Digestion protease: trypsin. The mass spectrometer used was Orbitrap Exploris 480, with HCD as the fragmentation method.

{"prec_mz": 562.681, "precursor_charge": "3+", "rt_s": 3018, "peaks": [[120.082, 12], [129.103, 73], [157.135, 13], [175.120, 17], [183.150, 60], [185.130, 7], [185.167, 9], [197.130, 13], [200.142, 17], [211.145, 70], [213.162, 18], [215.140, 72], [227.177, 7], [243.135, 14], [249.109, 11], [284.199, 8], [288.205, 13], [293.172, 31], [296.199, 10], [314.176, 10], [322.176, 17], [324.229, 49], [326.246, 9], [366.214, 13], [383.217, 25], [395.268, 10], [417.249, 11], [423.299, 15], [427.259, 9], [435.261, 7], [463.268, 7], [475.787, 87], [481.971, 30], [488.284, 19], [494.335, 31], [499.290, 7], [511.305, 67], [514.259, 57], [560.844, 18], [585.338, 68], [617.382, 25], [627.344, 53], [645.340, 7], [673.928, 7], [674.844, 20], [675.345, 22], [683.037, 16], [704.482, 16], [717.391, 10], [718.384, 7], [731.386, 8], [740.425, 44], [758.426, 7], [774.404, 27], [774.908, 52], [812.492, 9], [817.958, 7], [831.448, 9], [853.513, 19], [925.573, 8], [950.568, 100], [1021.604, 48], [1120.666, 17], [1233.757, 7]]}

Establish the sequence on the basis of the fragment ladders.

Neutral precursor mass: 1685.021 Da, from m/z 562.681 at charge 3+.

Stepping through the y ions from the C-terminus, beginning from water plus a proton (19.018):
y1 175.120: +156.102 = R
y3 383.217: +208.097 = a gap (could be A + H, in either order)
y4 514.259: +131.042 = M
y5 627.344: +113.085 = L/I
y6 740.425: +113.081 = L/I
y7 853.513: +113.088 = L/I
y8 950.568: +97.055 = P
y9 1021.604: +71.036 = A
y10 1120.666: +99.062 = V
y11 1233.757: +113.091 = L/I
Whole peptide (MH+) minus the last y ion: 452.27 = an unresolved gap

That gives (452.27 Da)LVAPLLLM(208.097 Da)R; these steps do not settle the rest. L stands for leucine or isoleucine, which have the same mass.

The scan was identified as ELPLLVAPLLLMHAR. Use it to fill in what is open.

452.27 = ELPL (calculated 452.263)
208.097 = HA (calculated 208.096)
Whole peptide: calculated 1685.006 Da, measured 1685.021.

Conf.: 0.99
Ions assigned:
175.120 → y1
183.150 → int. LP-CO
185.167 → int. LV-CO
211.145 → int. LP
213.162 → int. LV
215.140 → a2
227.177 → int. LL
243.135 → b2
284.199 → int. LVA
314.176 → y5²⁺
322.176 → b3-H2O
324.229 → int. LPL
326.246 → int. LLV
383.217 → y3
395.268 → int. APLL
423.299 → int. PLLV
427.259 → y7²⁺
435.261 → b4-H2O
475.787 → y8²⁺
481.971 → y13³⁺
494.335 → int. PLLVA
511.305 → y9²⁺
514.259 → y4
560.844 → y10²⁺
617.382 → y11²⁺
627.344 → y5
673.928 → y12²⁺
740.425 → y6
853.513 → y7
950.568 → y8
1021.604 → y9
1120.666 → y10
1233.757 → y11